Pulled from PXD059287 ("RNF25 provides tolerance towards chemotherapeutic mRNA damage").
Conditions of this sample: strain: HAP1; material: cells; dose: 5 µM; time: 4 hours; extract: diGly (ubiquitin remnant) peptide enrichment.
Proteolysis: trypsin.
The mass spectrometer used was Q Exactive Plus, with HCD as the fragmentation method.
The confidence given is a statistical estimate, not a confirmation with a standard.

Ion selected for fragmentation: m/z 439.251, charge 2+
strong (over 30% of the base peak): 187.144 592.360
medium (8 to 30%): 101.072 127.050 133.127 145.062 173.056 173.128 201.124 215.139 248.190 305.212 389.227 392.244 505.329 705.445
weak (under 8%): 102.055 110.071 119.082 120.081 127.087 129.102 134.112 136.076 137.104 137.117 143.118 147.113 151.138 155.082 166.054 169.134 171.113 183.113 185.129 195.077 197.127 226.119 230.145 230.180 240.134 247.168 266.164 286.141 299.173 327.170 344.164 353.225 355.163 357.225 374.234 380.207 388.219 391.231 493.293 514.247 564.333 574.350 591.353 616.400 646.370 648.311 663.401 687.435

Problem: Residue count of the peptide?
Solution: 9 residues in total.

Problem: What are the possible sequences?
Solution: GDISISGPK[+4.0251], probability 99%

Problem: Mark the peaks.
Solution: y1 at 151.138, y2 at 248.190, y3 at 305.212, y4 at 392.244, y5 at 505.329, y6 at 592.360, y7 at 705.445, y7(2+) at 353.225, b2 at 173.056, b3 at 286.141, y1-H2O at 133.127, y1-NH3 at 134.112, y2-H2O at 230.180, y4-H2O at 374.234, y6-H2O at 574.350, y7-H2O at 687.435, b4-H2O at 355.163, a2 at 145.062, internal GP-CO at 127.087, internal GP at 155.082, internal IS-CO at 173.128, internal IS-H2O at 183.113, internal IS at 201.124